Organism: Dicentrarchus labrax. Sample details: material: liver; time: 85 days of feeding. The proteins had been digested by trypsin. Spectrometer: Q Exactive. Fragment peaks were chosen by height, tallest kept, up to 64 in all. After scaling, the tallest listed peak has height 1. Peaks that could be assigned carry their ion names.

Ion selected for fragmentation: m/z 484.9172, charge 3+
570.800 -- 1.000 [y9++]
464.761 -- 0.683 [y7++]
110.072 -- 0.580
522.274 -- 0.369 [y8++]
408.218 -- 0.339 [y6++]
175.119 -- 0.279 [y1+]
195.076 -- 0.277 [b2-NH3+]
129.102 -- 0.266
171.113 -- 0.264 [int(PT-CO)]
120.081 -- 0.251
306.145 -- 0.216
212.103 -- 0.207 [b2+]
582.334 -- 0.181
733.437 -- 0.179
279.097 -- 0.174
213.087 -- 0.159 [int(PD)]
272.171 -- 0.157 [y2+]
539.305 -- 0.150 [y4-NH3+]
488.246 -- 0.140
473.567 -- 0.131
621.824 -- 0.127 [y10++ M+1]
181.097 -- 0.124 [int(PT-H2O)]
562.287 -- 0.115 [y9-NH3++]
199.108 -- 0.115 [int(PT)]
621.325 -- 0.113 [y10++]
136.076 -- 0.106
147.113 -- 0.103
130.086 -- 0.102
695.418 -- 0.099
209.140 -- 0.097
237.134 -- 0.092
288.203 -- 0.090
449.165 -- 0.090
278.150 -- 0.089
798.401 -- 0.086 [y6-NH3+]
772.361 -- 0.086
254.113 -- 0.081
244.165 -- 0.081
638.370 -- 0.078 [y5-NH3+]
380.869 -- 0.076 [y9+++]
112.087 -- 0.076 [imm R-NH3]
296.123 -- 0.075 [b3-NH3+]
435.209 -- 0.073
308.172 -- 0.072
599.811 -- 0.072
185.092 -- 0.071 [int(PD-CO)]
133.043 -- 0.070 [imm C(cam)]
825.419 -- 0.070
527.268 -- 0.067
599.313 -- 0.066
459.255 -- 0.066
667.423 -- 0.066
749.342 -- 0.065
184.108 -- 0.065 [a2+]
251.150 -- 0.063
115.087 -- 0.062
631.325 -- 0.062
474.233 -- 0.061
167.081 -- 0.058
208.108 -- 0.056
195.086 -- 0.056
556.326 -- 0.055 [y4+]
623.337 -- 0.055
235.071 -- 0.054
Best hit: NPTPDLC[Carbamidomethyl]VQRPR - almost certain, 99%
PTMs: carbamidomethylation on C7
Elemental formula: C60H101N21O19S
Species: Dicentrarchus labrax
Neutral mass: 1451.730 Da